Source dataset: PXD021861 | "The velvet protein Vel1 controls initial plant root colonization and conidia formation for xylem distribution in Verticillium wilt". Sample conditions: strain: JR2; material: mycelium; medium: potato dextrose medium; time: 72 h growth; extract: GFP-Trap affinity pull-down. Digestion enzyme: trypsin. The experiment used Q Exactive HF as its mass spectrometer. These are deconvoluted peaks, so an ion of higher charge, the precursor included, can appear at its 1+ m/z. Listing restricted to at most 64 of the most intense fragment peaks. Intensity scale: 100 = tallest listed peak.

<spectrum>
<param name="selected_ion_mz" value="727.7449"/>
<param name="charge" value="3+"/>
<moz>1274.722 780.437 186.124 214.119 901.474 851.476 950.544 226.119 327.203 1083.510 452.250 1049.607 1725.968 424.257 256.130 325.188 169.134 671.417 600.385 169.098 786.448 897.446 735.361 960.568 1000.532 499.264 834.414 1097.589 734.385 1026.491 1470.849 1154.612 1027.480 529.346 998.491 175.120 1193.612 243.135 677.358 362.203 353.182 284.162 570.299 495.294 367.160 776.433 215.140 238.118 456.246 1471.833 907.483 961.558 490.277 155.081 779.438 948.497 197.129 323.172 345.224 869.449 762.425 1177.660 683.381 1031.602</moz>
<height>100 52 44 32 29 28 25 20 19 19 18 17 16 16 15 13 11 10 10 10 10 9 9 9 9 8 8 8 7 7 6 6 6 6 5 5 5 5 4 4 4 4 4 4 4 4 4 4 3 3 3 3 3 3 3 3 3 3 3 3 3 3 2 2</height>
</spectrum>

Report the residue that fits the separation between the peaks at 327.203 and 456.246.
Gap 129.043: glutamate (E), residue mass 129.043.

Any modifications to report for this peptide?
No, there is none to report.

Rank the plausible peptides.
NVIEPASPVPQVVAPLAHAGSK
Match confidence: 0.90

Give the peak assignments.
{"internal PA": 169.098, "internal PV-CO": 169.134, "a2": 186.124, "internal PV": 197.129, "b2": 214.119, "internal IE-CO": 215.140, "internal PQ": 226.119, "internal PAS-H2O": 238.118, "internal IE": 243.135, "internal PAS": 256.130, "internal SPV": 284.162, "internal VPQ": 325.188, "b3": 327.203, "internal PASP": 353.182, "y4": 362.203, "internal VPQV": 424.257, "internal PASPV": 452.250, "b4": 456.246, "internal PLAHA": 490.277, "internal PQVVA": 495.294, "y5": 499.264, "y6": 570.299, "y7": 683.381, "y8-H2O": 762.425, "y16++": 779.438, "y8": 780.437, "y9": 851.476, "b9": 907.483, "y10": 950.544, "y11-H2O": 1031.602, "y11": 1049.607, "y12": 1177.660, "y13": 1274.722, "y15": 1470.849, "y18": 1725.968}

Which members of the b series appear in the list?
b2, b3, b4 and b9.

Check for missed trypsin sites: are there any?
No site was missed.